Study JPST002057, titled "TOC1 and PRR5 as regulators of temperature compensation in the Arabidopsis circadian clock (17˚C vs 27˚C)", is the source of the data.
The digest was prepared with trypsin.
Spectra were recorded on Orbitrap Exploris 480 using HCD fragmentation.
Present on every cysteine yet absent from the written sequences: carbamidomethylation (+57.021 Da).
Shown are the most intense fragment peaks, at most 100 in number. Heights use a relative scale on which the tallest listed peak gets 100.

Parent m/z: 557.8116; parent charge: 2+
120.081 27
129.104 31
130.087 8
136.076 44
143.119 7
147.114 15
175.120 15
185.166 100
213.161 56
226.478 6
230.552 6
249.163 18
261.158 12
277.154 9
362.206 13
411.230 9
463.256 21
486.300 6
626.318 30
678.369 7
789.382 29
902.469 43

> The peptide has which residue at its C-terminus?
It is lysine (K).

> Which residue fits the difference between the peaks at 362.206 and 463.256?
Gap: 101.050 | Match: threonine (T) | Residue mass: 101.048

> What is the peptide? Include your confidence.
{"LVLYYTTNK": "99%"}

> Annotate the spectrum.
147.114: y(1), 261.158: y(2), 362.206: y(3), 463.256: y(4), 626.318: y(5), 789.382: y(6), 902.469: y(7), 213.161: b(2), 129.104: y(1)-H2O, 130.087: y(1)-NH3, 185.166: a(2), 249.163: int LY-CO, 277.154: int LY, 136.076: immonium Y

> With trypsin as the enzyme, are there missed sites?
Missed sites: 0.

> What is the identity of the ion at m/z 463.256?
The annotation at m/z 463.256 is y(4), which stands for the last 4 residues (TTNK), charge 1+.

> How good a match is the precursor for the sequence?
theoretical_mz=557.8108; error=+1.5 ppm.